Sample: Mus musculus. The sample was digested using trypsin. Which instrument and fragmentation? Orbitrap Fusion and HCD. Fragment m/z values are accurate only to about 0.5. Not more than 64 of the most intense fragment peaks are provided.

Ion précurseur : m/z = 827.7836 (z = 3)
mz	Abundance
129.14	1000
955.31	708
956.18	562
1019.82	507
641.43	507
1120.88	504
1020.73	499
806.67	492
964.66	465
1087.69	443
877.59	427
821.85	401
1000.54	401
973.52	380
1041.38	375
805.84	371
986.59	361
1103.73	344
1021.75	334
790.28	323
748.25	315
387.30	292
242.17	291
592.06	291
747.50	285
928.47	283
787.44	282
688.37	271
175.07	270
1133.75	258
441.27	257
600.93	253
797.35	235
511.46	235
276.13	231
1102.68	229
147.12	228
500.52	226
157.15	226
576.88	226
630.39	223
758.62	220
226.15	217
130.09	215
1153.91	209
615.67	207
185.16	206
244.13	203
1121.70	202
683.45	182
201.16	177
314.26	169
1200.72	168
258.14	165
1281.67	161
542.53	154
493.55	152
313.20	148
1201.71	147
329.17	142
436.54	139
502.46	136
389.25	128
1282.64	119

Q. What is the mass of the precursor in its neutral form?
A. Take the m/z, subtract 1.00728, multiply what remains by 3, and you get 2480.329 Da.

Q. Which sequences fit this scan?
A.
1. LKAQLHDTNMELTDLKLQLEK (prob. 0.99)

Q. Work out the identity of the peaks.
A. 147.12 y1 | 276.13 y2 | 389.25 y3 | 630.39 y5 | 758.62 y6 | 436.54 y7 2+ | 986.59 y8 | 1087.69 y9 | 1200.72 y10 | 600.93 y10 2+ | 964.66 y16 2+ | 1120.88 y19 2+ | 747.50 y19 3+ | 790.28 y20 3+ | 242.17 b2 | 313.20 b3 | 157.15 b3 2+ | 441.27 b4 | 511.46 b9 2+ | 576.88 b10 2+ | 1281.67 b11 | 641.43 b11 2+ | 748.25 b13 2+ | 805.84 b14 2+ | 1103.73 b19 2+ | 129.14 y1-H2O | 258.14 y2-H2O | 821.85 precursor-H2O 3+ | 1201.71 y10 M+1 | 1282.64 b11 M+1

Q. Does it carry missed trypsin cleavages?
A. 2 missed: after K2 and K16.

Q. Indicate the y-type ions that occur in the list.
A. y1, y2, y3, y5, y6, y7, y8, y9, y10, y16, y19 and y20.

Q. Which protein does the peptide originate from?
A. Protein phosphatase 1 regulatory subunit 12A (Ppp1r12a, Q9DBR7), residues 945 to 965.

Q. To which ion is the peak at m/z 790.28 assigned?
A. What appears at m/z 790.28 is y20 3+, namely the last 20 residues (KAQLHDTNMELTDLKLQLEK), charge 3+.